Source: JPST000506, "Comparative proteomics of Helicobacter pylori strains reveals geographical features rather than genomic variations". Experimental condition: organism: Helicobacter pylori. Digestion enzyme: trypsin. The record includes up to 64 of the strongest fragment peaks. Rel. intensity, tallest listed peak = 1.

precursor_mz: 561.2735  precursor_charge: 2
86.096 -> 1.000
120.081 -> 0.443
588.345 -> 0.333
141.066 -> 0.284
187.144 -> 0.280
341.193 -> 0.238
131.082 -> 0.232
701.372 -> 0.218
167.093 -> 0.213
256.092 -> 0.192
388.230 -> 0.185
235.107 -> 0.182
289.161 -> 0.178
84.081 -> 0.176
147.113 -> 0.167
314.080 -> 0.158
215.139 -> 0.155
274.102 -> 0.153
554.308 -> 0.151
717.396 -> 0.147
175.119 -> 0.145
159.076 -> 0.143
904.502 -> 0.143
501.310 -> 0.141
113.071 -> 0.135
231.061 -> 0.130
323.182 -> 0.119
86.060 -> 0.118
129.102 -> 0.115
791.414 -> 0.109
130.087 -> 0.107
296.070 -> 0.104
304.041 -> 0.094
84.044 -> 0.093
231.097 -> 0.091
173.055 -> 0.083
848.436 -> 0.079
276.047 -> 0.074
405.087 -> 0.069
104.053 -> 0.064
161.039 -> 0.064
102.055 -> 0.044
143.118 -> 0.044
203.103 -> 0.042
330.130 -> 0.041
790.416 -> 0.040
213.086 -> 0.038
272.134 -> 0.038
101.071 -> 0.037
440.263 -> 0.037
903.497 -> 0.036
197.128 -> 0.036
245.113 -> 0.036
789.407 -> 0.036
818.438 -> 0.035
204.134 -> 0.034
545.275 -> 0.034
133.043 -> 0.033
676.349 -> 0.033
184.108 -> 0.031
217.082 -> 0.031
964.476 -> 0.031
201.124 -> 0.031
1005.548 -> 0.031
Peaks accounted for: 84.081 K-17 immonium, 120.081 F immonium, 129.102 y1-18, 130.087 y1-17, 131.082 a2, 141.066 b2-18, 147.113 y1, 159.076 b2, 256.092 b3-18, 274.102 b3, 323.182 y2-18, 341.193 y2, 440.263 y3, 554.308 y4, 701.372 y5, 848.436 y6
Hits:
* GTDFFNVH[Carbamidomethyl]K: 75%
Neutral mass: 1120.532 Da